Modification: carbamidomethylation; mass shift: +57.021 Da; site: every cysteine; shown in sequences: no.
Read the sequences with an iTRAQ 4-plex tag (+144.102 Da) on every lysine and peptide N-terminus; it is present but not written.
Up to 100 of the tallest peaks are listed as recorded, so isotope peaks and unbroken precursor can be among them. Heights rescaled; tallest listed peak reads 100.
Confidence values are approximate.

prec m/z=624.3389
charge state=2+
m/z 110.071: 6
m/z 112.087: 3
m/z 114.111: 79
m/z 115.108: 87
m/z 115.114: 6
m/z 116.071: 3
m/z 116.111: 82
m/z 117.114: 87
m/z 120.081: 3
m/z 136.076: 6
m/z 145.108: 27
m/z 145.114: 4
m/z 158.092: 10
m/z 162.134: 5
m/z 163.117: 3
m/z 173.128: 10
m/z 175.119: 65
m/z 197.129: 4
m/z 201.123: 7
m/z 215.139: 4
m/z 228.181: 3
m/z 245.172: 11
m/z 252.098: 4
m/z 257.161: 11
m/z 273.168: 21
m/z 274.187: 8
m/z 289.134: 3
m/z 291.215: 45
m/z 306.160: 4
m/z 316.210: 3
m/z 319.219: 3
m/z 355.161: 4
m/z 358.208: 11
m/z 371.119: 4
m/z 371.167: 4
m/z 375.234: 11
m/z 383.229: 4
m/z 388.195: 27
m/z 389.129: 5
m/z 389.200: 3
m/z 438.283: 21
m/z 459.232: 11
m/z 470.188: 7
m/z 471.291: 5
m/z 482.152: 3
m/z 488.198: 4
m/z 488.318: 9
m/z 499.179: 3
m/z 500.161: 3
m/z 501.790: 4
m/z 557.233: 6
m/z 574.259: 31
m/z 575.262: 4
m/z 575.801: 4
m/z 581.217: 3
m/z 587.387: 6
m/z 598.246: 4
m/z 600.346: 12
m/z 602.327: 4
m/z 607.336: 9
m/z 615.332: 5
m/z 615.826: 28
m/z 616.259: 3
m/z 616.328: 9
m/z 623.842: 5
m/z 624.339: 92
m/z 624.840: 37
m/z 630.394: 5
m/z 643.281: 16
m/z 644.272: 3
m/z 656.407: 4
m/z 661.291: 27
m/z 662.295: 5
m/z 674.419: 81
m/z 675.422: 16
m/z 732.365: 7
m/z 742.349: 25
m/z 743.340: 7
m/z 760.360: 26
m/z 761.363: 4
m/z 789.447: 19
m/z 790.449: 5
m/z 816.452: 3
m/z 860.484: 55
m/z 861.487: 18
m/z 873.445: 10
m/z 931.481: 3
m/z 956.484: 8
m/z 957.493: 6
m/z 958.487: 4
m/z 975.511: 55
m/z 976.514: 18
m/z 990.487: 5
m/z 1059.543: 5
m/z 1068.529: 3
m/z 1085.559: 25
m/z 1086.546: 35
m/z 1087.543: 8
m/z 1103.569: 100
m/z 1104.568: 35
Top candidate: QDADSVITVR
Assignment confidence: very high
Modified residues: only the fixed ones
Formula: C49[13C]3H90N15[15N]O19
Theoretical neutral mass: 1246.6639 Da
Mass error: -0.5 ppm
Matched intensity: 74%
Backbone bonds with an ion: 9 of 9
Species: Mus musculus
Neutral mass: 1246.663 Da
Explained peaks: 175.12 = y1; 274.19 = y2; 375.23 = y3; 488.32 = y4; 587.39 = y5; 674.42 = y6; 789.45 = y7; 860.48 = y8; 975.51 = y9; 273.17 = b1; 388.20 = b2; 459.23 = b3; 574.26 = b4; 661.29 = b5; 760.36 = b6; 873.45 = b7; 158.09 = y1-NH3; 257.16 = y2-NH3; 358.21 = y3-NH3; 471.29 = y4-NH3; 656.41 = y6-H2O; 371.17 = b2-NH3; 557.23 = b4-NH3; 643.28 = b5-H2O; 742.35 = b6-H2O; 743.34 = b6-NH3; 956.48 = b8-H2O; 245.17 = a1; 732.37 = a6; 615.33 = precursor-H2O 2+; 615.83 = precursor-NH3 2+; 624.34 = precursor 2+; 173.13 = int TV-CO; 197.13 = int IT-H2O; 201.12 = int TV; 215.14 = int IT; 389.13 = int DADS; 112.09 = Imm-R-NH3; 145.11 = whole tag; 114.11 = reporter ion; 115.11 = reporter ion; 115.11 = reporter ion; 116.11 = reporter ion; 117.11 = reporter ion; 389.20 = b2 13C; 575.26 = b4 13C; 616.33 = precursor-NH3 2+ 13C; 624.84 = precursor 2+ 13C; 662.30 = b5 13C; 675.42 = y6 13C; 761.36 = b6 13C; 790.45 = y7 13C; 861.49 = y8 13C; 957.49 = b8-H2O 13C; 976.51 = y9 13C

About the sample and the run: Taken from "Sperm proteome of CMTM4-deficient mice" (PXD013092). This one is from Mus musculus. Recorded for this sample: material: sperm; itraq mix: Cmtm4 knockout and wild type. The protein sample was treated with trypsin for digestion. Instrument for these spectra: Q Exactive.